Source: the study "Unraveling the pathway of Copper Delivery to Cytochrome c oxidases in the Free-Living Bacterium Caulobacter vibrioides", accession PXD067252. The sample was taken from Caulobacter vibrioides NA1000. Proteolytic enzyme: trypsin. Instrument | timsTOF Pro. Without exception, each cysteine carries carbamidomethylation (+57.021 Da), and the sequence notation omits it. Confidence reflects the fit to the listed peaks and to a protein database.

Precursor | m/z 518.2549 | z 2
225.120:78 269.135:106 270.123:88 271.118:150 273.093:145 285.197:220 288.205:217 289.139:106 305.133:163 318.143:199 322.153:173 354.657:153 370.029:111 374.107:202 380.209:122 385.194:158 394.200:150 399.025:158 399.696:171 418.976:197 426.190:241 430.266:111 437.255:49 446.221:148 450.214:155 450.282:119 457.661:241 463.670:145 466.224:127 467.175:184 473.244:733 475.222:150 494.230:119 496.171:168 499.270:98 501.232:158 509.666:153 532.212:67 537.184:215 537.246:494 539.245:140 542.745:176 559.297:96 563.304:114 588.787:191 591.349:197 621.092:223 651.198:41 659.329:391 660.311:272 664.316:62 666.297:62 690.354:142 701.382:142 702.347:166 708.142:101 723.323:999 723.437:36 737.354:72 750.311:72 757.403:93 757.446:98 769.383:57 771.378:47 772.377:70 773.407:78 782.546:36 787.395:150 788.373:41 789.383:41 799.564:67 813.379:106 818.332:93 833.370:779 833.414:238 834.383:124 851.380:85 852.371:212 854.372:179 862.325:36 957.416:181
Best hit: ALQWSQM[+15.9949]R 99%
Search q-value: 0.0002; Organism: Caulobacter vibrioides; Order taken from the database: A1-L2, M7-R8
Annotation: 285.197 -> a3+; 305.133 -> y2-NH3+; 322.153 -> y2+; 426.190 -> y6++; 450.214 -> y3+; 473.244 -> y4-CH4SO+; 499.270 -> b4+; 537.246 -> y4+; 659.329 -> y5-CH4SO+; 723.323 -> y5+; 833.370 -> y6-H2O+; 851.380 -> y6+